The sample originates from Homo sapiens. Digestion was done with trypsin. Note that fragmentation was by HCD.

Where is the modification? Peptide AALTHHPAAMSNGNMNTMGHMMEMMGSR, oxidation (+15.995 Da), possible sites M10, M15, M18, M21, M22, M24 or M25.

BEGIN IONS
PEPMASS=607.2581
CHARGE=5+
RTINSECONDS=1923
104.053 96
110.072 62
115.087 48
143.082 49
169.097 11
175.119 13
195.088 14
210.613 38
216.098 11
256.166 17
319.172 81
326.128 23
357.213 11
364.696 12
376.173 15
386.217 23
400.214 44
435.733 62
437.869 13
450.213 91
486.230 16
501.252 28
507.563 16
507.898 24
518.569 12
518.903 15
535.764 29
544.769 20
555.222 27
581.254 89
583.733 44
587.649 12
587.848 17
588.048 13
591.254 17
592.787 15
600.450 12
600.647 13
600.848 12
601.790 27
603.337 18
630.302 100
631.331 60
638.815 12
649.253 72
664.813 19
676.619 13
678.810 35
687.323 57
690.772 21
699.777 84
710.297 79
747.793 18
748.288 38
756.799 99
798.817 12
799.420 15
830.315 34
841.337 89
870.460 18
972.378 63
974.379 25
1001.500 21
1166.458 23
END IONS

Modification at M15 explains y11 2+ at 649.253, y12 2+ at 699.777 and y13 2+ at 756.799; modification at M18 does not. Localization to M15 is in line with b13 2+ at 630.302, b14 2+ at 687.323 and y14 2+ at 830.315; localization to M10 is not. Ion evidence (y11 2+ at 649.253, y12 2+ at 699.777 and y13 2+ at 756.799) fits M15, not M21. M15 carries the modification: AALTHHPAAMSNGNM[Oxidation]NTMGHMMEMMGSR.

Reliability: confident
Peak identities:
| m/z | ion |
|---|---|
| 630.302 | b13 2+ |
| 756.799 | y13 2+ |
| 104.053 | imm(M) |
| 450.213 | y4 |
| 841.337 | y7 |
| 581.254 | y5 |
| 699.777 | y12 2+ |
| 319.172 | y3 |
| 710.297 | y6 |
| 649.253 | y11 2+ |
| 972.378 | y8 |
| 110.072 | imm(H) |
| 435.733 | b9 2+ |
| 631.331 | b6 |
| 687.323 | b14 2+ |
| 143.082 | b2 |
| 115.087 | a2 |
| 400.214 | b8 2+ |
| 583.733 | y10 2+ |
| 748.288 | y13-NH3 2+ |
| 678.810 | b14-NH3 2+ |
| 830.315 | y14 2+ |
| 535.764 | b11-H2O 2+ |
| 501.252 | b10 2+ |
| 555.222 | y9 2+ |
| 601.790 | b12 2+ |
| 507.898 | b15 3+ M+1 |
| 326.128 | internal MGH |
| 1166.458 | y10 |
| 1001.500 | b10 |
| 690.772 | y12-H2O 2+ |
| 544.769 | b11 2+ |
| 870.460 | b9 |
| 747.793 | y13-H2O 2+ |
| 603.337 | a6 |
| 256.166 | b3 |
| 507.563 | b15 3+ |
| 592.787 | b12-H2O 2+ |
| 376.173 | internal THH |
| 799.420 | b8 |
| 195.088 | internal GH |
| 175.119 | y1 |
| 364.696 | b7 2+ |
| 216.098 | internal NT |
| 357.213 | b4 |
| 169.097 | internal PA |